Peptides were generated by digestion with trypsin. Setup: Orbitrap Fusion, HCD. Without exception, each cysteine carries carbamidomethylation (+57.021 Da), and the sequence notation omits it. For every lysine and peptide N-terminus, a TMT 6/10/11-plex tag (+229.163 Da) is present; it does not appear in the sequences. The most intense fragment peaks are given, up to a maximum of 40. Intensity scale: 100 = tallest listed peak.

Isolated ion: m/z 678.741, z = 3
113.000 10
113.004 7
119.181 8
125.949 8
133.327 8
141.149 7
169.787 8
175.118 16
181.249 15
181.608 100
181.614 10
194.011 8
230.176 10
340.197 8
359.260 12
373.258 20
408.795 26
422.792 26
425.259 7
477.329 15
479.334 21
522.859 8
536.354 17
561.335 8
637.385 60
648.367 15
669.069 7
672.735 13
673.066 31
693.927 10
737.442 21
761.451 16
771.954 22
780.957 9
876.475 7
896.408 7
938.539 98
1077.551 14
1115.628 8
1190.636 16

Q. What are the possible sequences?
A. KGTVLNSDISSVISR, very high, 99%

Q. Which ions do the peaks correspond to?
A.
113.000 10 n/a
113.004 7 n/a
119.181 8 n/a
125.949 8 n/a
133.327 8 n/a
141.149 7 n/a
169.787 8 n/a
175.118 16 y1
181.249 15 n/a
181.608 100 n/a
181.614 10 n/a
194.011 8 n/a
230.176 10 n/a
340.197 8 n/a
359.260 12 n/a
373.258 20 b3(2+)
408.795 26 n/a
422.792 26 b4(2+)
425.259 7 n/a
477.329 15 n/a
479.334 21 b5(2+)
522.859 8 n/a
536.354 17 b6(2+)
561.335 8 y5
637.385 60 b8(2+)
648.367 15 y6
669.069 7 n/a
672.735 13 p-18(3+)
673.066 31 p-17(3+)
693.927 10 b9(2+)
737.442 21 b10(2+)
761.451 16 y7
771.954 22 b11-18(2+)
780.957 9 b11(2+)
876.475 7 y8
896.408 7 n/a
938.539 98 n/a
1077.551 14 y10
1115.628 8 n/a
1190.636 16 y11

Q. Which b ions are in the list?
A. b3, b4, b5, b6, b8, b9, b10 and b11.

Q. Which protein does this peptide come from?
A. D-ribose pyranase (rbsD, Q8XAW8), residues 3 to 17.

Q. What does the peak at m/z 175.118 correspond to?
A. The annotation at m/z 175.118 is y1, which stands for the last residue (R), charge 1+.